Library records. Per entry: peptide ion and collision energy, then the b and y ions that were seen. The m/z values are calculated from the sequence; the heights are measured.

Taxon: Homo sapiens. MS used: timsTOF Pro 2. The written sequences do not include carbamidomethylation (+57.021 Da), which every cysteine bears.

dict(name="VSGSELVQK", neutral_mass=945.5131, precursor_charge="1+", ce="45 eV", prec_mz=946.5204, peaks=[(275.171,83,"y2"),(374.240,76,"y3"),(460.204,46,"b5"),(573.288,41,"b6"),(672.356,100,"b7"),(800.415,75,"b8"),(847.452,7,"y8")])

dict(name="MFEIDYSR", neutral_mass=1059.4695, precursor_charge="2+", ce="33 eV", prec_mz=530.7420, peaks=[(408.159,43,"b3"),(425.214,66,"y3"),(521.243,41,"b4"),(540.241,100,"y4"),(653.325,38,"y5"),(782.368,46,"y6"),(929.436,78,"y7")])

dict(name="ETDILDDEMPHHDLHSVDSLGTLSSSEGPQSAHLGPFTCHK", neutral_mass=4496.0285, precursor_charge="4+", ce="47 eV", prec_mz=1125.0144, peaks=[(231.098,56,"b2"),(459.209,48,"b4"),(545.250,75,"y4"),(572.293,74,"b5"),(687.320,17,"b6"),(740.362,64,"y13^2"),(768.872,100,"y14^2"),(774.817,96,"b13^2"),(846.393,38,"y7"),(920.426,68,"y17^2"),(959.477,60,"y8"),(963.942,71,"y18^2"),(1099.518,23,"y21^2"),(1601.255,56,"y30^2")])

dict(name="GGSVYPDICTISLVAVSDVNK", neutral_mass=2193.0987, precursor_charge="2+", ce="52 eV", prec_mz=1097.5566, peaks=[(301.151,98,"b4"),(464.214,33,"b5"),(561.267,48,"b6"),(562.283,36,"y5"),(661.352,72,"y6"),(732.389,23,"y7"),(789.378,79,"b8"),(831.457,84,"y8"),(944.541,59,"y9"),(1031.573,26,"y10"),(1050.456,100,"b10"),(1163.540,44,"b11"),(1363.656,31,"b13"),(1633.847,62,"y15")])

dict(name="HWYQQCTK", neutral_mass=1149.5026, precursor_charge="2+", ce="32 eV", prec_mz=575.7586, peaks=[(324.146,100,"b2"),(408.191,23,"y3"),(487.209,14,"b3"),(615.267,33,"b4"),(664.308,27,"y5"),(827.372,67,"y6"),(903.357,16,"b6"),(1013.451,11,"y7")])

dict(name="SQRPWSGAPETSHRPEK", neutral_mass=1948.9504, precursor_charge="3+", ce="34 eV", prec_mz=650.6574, peaks=[(484.241,89,"b9^2"),(540.775,100,"y9^2"),(666.368,50,"y5"),(753.400,63,"y6"),(799.385,46,"b7"),(854.448,56,"y7"),(870.422,51,"b8"),(983.490,64,"y8"),(1080.543,20,"y9"),(1208.602,35,"y11"),(1295.634,30,"y12")])

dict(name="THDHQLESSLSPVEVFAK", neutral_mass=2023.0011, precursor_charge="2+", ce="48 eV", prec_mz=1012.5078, peaks=[(365.218,63,"y3"),(464.287,80,"y4"),(491.200,78,"b4"),(593.329,50,"y5"),(619.258,46,"b5"),(732.342,100,"b6"),(789.451,41,"y7"),(861.385,44,"b7"),(876.483,54,"y8"),(1076.599,27,"y10"),(1235.565,59,"b11"),(1292.673,46,"y12")])

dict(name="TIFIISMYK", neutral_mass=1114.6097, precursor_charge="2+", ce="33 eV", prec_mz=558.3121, peaks=[(362.207,100,"b3"),(441.217,45,"y3"),(641.333,46,"y5"),(754.417,50,"y6"),(901.485,11,"y7")])

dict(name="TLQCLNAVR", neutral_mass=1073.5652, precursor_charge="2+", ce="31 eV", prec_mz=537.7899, peaks=[(459.267,47,"y4"),(503.228,39,"b4"),(572.352,79,"y5"),(616.312,45,"b5"),(732.382,100,"y6"),(860.441,64,"y7"),(973.525,42,"y8")])